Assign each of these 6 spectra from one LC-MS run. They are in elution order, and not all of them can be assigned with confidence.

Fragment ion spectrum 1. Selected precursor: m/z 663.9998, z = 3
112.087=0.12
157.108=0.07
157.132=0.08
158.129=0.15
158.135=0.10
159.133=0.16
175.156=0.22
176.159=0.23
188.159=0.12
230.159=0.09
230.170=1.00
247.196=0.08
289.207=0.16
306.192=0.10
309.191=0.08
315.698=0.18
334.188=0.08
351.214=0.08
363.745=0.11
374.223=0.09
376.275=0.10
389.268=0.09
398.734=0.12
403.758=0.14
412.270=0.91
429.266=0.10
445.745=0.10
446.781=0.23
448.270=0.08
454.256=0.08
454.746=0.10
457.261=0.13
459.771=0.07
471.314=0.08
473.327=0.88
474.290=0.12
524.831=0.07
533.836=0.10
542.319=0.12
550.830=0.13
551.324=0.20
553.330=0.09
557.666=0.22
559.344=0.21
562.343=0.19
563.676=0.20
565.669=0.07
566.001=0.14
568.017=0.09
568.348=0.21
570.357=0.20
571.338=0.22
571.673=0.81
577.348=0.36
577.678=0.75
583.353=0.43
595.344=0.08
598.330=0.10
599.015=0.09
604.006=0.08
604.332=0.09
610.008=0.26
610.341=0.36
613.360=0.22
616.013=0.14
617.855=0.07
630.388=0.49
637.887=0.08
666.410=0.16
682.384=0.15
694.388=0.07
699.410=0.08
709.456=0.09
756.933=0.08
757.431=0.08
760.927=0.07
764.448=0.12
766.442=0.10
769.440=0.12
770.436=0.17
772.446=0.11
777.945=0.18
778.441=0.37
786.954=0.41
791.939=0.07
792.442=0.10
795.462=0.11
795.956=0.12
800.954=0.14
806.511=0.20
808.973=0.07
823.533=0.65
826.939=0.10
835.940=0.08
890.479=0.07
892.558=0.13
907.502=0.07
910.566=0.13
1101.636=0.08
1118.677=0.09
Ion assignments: 376.275: y1; 473.327: y2; 363.745: y4(2+); 823.533: y5; 412.270: y5(2+); 709.456: y4-17; 806.511: y5-17; 403.758: y5-17(2+); 892.558: y6-98; 446.781: y6-98(2+); 524.831: y7-98(2+); 568.348: y8-98(2+); 351.214: internal-PPR; 112.087: imm. R-17; 230.170: tag ion
Interpretation: [TMT6plex]-S[Phospho]GM[Oxidation]RSRS[Phospho]PPRPK[TMT6plex]
ID confidence: medium
Runners-up: [TMT6plex]-SGM[Oxidation]RS[Phospho]RS[Phospho]PPRPK[TMT6plex] (very low); [TMT6plex]-S[Phospho]GM[Oxidation]RS[Phospho]RSPPRPK[TMT6plex] (very low)
These differ only in where the modification sits.

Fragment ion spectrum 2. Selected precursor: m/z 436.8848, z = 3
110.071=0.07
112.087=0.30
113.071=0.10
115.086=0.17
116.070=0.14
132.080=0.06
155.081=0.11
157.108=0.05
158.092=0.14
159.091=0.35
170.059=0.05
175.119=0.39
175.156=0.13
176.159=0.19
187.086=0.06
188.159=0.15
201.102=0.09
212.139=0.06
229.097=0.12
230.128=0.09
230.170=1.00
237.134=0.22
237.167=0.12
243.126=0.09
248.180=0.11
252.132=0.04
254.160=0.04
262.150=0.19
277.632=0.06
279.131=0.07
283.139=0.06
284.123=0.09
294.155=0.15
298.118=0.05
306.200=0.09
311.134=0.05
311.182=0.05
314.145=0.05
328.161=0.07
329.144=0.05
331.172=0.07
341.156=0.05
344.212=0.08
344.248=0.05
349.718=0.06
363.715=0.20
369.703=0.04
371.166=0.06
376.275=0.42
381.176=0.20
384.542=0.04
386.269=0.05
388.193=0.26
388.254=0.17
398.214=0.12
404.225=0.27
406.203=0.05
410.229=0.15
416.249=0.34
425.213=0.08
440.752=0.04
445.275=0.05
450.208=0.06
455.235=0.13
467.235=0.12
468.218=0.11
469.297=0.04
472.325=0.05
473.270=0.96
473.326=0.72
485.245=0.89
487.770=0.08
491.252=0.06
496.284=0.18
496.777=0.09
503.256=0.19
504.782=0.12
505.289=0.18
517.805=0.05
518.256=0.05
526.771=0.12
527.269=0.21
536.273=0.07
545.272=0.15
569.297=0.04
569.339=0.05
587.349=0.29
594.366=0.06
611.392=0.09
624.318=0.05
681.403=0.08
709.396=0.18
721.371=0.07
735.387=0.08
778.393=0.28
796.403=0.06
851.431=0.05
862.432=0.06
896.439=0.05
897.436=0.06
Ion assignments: 175.119: y1; 262.150: y2; 416.249: b1; 473.270: b2; 363.715: b4(2+); 440.752: b6(2+); 157.108: y1-18; 158.092: y1-17; 331.172: y3-98; 388.193: y4-98; 485.245: y5-98; 243.126: y5-98(2+); 369.703: y7-98(2+); 398.214: y8-98(2+); 709.396: b4-17; 388.254: a1; 445.275: a2; 404.225: precursor-98(3+); 311.182: internal-GPR; 112.087: imm. R-17; 159.091: imm. W; 230.170: tag ion
Interpretation: [TMT6plex]-WGPRPGS[Phospho]SR
ID confidence: medium
Runners-up: [TMT6plex]-WGPRPGSS[Phospho]R (very low)
These differ only in where the modification sits.

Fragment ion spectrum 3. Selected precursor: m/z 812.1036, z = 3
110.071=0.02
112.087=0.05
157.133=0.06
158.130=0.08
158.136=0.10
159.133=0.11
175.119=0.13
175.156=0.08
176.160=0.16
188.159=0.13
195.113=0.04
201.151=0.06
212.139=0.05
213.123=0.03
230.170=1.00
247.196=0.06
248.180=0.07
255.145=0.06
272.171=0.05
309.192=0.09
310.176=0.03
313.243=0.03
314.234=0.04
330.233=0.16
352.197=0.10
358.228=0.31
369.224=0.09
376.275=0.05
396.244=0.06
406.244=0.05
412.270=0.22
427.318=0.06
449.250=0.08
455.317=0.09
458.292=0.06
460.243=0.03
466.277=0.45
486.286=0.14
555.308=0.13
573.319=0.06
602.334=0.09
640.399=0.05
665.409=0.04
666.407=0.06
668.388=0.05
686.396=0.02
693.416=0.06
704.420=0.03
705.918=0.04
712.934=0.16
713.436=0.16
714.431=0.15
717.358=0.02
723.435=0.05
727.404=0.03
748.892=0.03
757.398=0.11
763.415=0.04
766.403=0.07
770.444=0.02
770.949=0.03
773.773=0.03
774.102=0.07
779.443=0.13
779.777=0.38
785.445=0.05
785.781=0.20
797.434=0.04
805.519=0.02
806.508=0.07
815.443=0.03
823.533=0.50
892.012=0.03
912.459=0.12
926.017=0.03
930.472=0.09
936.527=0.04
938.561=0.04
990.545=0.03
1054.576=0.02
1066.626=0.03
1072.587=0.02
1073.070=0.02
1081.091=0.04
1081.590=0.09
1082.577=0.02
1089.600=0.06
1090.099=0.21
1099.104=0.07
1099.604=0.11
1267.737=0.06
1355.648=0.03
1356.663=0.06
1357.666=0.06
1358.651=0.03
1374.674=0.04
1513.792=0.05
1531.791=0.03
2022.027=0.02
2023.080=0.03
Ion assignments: 175.119: y1; 272.171: y2; 369.224: y3; 466.277: y4; 823.533: y5; 412.270: y5(2+); 938.561: y6; 712.934: y8(2+); 770.444: y9(2+); 358.228: b1; 486.286: b2; 255.145: y2-17; 352.197: y3-17; 449.250: y4-17; 806.508: y5-17; 704.420: y8-17(2+); 926.017: y12-98(2+); 555.308: b3-98; 668.388: b4-98; 797.434: b5-98; 912.459: b6-98; 1513.792: b9-98; 757.398: b9-98(2+); 1073.070: b12-18(2+); 330.233: a1; 458.292: a2; 779.443: precursor-98(3+); 602.334: internal-EDK[TMT6plex]; 717.358: internal-DK[TMT6plex]ED; 112.087: imm. R-17; 230.170: tag ion; 713.436: y8(2+) M+1; 770.949: y9(2+) M+1
Interpretation: [TMT6plex]-QQS[Phospho]IEDK[TMT6plex]EDK[TMT6plex]PPPR
ID confidence: high
Precursor error: +0.7 ppm

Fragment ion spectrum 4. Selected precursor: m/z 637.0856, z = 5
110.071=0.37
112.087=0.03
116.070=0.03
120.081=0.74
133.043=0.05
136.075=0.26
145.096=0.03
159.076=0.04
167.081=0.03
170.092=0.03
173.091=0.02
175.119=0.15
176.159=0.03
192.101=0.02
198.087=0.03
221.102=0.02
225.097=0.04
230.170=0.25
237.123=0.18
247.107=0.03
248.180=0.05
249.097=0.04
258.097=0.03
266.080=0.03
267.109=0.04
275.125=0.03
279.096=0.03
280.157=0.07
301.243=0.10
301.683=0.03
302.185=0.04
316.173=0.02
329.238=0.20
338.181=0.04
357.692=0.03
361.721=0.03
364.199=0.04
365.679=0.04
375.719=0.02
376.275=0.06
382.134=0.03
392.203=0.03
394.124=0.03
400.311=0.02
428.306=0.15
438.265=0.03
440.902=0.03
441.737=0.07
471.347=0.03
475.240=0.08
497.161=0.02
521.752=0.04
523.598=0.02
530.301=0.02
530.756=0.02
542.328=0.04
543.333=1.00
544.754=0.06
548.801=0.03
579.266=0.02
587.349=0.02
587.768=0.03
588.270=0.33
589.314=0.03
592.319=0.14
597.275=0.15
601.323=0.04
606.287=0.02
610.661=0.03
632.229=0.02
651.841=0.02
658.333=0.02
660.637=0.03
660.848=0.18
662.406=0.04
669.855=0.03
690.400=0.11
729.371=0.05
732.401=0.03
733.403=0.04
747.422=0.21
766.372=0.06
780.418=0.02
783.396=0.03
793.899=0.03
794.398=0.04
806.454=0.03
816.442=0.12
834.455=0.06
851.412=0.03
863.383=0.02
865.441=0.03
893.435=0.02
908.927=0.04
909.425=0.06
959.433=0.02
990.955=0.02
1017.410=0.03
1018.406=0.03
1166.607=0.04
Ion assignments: 175.119: y1; 338.181: y2; 475.240: y3; 316.173: y4(2+); 329.238: b1; 428.306: b2; 543.333: b3; 690.400: b4; 747.422: b5; 834.455: b6; 357.692: y5-98(2+); 601.323: y10-98(2+); 669.855: y11-98(2+); 816.442: b6-18; 301.243: a1; 400.311: a2; 662.406: a4; 806.454: a6; 145.096: internal-AT-28; 159.076: internal-SA; 173.091: internal-AT; 225.097: internal-HS; 249.097: internal-EH-18; 267.109: internal-EH; 275.125: internal-HH; 382.134: internal-DEH; 497.161: internal-DDEH; 110.071: imm. H; 112.087: imm. R-17; 120.081: imm. F; 136.075: imm. Y; 230.170: tag ion
Interpretation: [TMT6plex]-VVDFGSATY[Phospho]DDEHHSTLVST[Phospho]RHYR
ID confidence: very low
Runners-up: [TMT6plex]-VVDFGSATY[Phospho]DDEHHSTLVS[Phospho]TRHYR (very low); [TMT6plex]-VVDFGSATY[Phospho]DDEHHS[Phospho]TLVSTRHYR (very low); [TMT6plex]-VVDFGSATY[Phospho]DDEHHST[Phospho]LVSTRHYR (very low)
These differ only in where the modification sits.

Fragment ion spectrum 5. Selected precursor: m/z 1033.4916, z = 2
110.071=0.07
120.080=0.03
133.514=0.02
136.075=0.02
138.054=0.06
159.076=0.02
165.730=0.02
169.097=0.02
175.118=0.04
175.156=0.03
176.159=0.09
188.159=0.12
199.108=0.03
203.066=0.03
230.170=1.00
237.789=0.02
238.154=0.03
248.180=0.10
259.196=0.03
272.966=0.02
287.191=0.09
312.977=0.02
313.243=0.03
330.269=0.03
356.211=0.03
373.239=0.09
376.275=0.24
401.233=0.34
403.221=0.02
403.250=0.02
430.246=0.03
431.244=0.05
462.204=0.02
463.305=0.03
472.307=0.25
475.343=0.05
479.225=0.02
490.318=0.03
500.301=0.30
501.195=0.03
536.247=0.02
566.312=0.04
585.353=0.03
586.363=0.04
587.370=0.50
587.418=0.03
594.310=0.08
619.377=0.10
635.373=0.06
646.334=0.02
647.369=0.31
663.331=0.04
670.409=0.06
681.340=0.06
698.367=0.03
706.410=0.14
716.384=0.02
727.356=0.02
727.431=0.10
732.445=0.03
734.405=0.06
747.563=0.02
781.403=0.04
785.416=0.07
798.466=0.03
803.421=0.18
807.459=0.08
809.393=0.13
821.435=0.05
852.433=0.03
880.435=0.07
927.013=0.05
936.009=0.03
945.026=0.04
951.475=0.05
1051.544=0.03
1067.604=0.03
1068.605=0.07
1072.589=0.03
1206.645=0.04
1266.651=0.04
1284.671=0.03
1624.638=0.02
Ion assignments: 376.275: y1; 490.318: y2; 587.370: y3; 287.191: b1; 401.233: b2; 500.301: b3; 647.369: b4; 734.405: b5; 670.409: y4-98; 727.431: y5-98; 798.466: y6-98; 1067.604: y9-98; 716.384: b5-18; 803.421: b6-98; 259.196: a1; 373.239: a2; 472.307: a3; 619.377: a4; 706.410: a5; 199.108: internal-PT; 120.080: imm. F; 230.170: tag ion
Interpretation: [TMT6plex]-GNVFSS[Phospho]PTAAGT[Phospho]PNK[TMT6plex]
ID confidence: medium
Runners-up: [TMT6plex]-GNVFSSPT[Phospho]AAGT[Phospho]PNK[TMT6plex] (very low)
These differ only in where the modification sits.

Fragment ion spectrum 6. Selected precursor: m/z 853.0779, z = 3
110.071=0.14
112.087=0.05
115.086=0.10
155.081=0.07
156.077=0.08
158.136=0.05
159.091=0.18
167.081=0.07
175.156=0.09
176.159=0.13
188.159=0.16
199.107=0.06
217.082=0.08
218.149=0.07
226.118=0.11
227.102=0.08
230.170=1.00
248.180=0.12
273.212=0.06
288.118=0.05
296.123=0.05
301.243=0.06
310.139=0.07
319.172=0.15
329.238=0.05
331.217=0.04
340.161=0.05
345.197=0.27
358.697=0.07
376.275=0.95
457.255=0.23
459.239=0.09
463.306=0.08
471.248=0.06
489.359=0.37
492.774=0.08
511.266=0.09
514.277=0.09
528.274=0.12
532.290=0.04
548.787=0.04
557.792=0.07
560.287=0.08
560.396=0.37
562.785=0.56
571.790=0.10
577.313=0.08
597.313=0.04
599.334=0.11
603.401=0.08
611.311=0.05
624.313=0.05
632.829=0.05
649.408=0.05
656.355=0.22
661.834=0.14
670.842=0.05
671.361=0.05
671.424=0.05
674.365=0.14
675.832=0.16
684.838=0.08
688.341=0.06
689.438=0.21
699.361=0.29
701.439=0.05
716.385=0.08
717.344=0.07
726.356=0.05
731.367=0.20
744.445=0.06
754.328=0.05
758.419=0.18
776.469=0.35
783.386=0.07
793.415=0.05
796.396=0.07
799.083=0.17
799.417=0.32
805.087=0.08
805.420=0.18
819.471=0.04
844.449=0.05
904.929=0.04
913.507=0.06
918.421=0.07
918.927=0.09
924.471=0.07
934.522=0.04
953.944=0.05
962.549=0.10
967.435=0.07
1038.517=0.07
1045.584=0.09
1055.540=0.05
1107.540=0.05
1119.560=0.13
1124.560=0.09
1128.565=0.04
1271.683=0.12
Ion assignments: 376.275: y1; 489.359: y2; 560.396: y3; 689.438: y4; 776.469: y5; 962.549: y6; 345.197: b1; 459.239: b2; 560.287: b3; 716.385: b4; 358.697: b4(2+); 471.248: b7(2+); 1055.540: b8; 528.274: b8(2+); 671.424: y4-18; 1045.584: y7-64; 1271.683: y9-64; 699.361: b4-17; 924.471: b7-17; 1038.517: b8-17; 1124.560: b9-98; 562.785: b9-98(2+); 611.311: b10-98(2+); 675.832: b11-98(2+); 532.290: a3; 226.118: internal-PGA; 288.118: internal-SEA; 340.161: internal-PGAN; 112.087: imm. R-17; 159.091: imm. W; 230.170: tag ion
Interpretation: [TMT6plex]-DNTRPGANS[Phospho]PEM[Oxidation]WSEAIK[TMT6plex]
ID confidence: high
Precursor error: +1.3 ppm

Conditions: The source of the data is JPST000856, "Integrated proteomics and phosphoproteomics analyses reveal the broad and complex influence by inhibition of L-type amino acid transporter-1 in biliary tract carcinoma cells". The sample was prepared from Homo sapiens. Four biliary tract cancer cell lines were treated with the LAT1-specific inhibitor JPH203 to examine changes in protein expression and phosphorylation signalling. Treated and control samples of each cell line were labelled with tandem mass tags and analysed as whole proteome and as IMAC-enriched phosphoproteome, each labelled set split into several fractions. Enzyme used for proteolysis: trypsin. Acquisition was done on Q Exactive.